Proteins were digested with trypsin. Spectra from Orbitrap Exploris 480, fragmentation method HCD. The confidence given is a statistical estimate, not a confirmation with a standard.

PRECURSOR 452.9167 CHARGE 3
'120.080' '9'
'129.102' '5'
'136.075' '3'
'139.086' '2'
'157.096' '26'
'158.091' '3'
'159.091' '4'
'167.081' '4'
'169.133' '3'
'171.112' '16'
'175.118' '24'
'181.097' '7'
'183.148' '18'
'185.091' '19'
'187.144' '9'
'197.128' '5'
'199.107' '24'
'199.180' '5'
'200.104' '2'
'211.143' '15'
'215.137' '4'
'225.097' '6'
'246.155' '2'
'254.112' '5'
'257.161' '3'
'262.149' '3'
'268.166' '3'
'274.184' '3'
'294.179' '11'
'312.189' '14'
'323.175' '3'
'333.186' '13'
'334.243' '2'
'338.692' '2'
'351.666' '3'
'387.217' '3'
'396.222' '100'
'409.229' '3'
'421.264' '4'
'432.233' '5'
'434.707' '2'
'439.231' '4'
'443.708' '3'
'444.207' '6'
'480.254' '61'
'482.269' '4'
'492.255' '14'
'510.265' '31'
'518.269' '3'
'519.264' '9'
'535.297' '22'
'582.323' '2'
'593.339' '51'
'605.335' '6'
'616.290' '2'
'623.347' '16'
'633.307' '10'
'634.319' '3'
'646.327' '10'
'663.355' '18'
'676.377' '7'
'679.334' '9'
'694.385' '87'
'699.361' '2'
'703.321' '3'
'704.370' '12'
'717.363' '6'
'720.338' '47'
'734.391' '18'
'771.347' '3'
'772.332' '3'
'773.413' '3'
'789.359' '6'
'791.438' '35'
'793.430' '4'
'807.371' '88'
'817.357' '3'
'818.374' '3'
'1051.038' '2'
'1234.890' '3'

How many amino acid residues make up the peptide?
12 amino acid residues.

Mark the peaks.
175.118 is y1; 274.184 is y2; 535.297 is y4; 663.355 is y5; 734.391 is y6; 225.097 is b2; 439.231 is b4; 510.265 is b5; 623.347 is b6; 694.385 is b7; 158.091 is y1-NH3; 257.161 is y2-NH3; 518.269 is y4-NH3; 646.327 is y5-NH3; 717.363 is y6-NH3; 492.255 is b5-H2O; 605.335 is b6-H2O; 676.377 is b7-H2O; 338.692 is b7-H2O++; 482.269 is a5; 120.080 is imm(F)

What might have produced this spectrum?
HSLTALAQNFVR
P(correct): 99%
Alternative assignments: nothing close

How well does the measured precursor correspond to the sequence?
Using the theoretical m/z of 452.9176, one obtains an error of -2.0 ppm.

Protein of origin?
DZF domain-containing protein (zfr-1, E9RKC7), residues 690 to 701.